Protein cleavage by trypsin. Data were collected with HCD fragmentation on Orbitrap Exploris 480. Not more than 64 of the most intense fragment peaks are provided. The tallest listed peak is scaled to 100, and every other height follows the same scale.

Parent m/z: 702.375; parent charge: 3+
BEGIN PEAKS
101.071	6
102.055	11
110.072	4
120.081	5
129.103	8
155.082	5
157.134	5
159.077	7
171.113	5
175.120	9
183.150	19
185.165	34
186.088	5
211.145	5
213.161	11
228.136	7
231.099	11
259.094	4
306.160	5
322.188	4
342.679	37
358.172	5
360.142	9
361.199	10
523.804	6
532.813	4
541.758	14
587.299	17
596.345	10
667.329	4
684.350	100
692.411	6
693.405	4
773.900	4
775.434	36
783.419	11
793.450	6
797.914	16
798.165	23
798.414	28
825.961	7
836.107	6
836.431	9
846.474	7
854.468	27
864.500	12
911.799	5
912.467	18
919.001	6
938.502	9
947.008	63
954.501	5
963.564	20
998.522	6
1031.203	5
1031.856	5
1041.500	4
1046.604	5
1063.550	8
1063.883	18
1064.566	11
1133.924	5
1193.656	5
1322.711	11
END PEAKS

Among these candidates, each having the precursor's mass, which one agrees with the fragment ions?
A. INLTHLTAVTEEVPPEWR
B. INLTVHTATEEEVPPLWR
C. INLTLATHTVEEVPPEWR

A = INLTHLTAVTEEVPPEWR.

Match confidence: 99%
Fragment matches:
175.120 y_1 +R
361.199 y_2 +W
587.299 y_4 +PE
684.350 y_5 +P
342.679 y_5++
783.419 y_6 +V
912.467 y_7 +E
1041.500 y_8 +E
228.136 b_2 +IN
692.411 b_6
793.450 b_7 +T
864.500 b_8 +A
963.564 b_9 +V
532.813 b_10++ +T
1193.656 b_11 +E
1322.711 b_12 +E
667.329 y_5-NH3
846.474 b_8-H2O
1046.604 b_10-H2O
523.804 b_10-H2O++
171.113 int AV
231.099 int TE
259.094 int EE
360.142 int TEE
102.055 Imm-E
110.072 Imm-H